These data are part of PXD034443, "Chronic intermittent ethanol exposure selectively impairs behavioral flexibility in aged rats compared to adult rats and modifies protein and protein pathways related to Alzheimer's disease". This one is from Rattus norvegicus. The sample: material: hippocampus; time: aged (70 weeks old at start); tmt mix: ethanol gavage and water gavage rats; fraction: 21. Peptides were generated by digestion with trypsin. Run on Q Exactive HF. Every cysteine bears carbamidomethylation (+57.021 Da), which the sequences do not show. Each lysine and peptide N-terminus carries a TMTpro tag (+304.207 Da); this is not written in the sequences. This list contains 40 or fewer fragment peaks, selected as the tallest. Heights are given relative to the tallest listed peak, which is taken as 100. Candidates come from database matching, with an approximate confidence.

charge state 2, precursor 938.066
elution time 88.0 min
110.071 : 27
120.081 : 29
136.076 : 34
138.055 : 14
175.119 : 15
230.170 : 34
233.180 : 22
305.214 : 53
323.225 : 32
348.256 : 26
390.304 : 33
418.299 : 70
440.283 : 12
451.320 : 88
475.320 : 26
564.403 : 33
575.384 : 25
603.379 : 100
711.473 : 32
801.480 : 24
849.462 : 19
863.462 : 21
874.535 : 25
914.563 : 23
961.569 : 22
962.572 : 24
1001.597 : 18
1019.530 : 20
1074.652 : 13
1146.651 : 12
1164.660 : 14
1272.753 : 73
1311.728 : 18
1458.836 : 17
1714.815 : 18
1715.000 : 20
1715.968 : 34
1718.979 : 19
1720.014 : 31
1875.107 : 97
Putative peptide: IGQPTISYFLK, 99%
Modifications: only the fixed ones | Backbone bonds with an ion: 9 of 10 | Protein: Large ribosomal subunit protein uL11m (Mrpl11, Q5XIE3) | Position in protein: 82-92 | Stretches of unproven order: P4-T5
Fragment assignments: 120.081 is F immonium, 136.076 is Y immonium, 305.214 is tag ion, 390.304 is a(1), 418.299 is b(1), 451.320 is y(1), 475.320 is b(2), 564.403 is y(2), 575.384 is a(3), 603.379 is b(3), 711.473 is y(3), 801.480 is b(5), 874.535 is y(4), 914.563 is b(6), 961.569 is y(5), 962.572 is y(5) iso1, 1001.597 is b(7), 1074.652 is y(6), 1146.651 is b(8)-H2O, 1164.660 is b(8), 1272.753 is y(8), 1311.728 is b(9)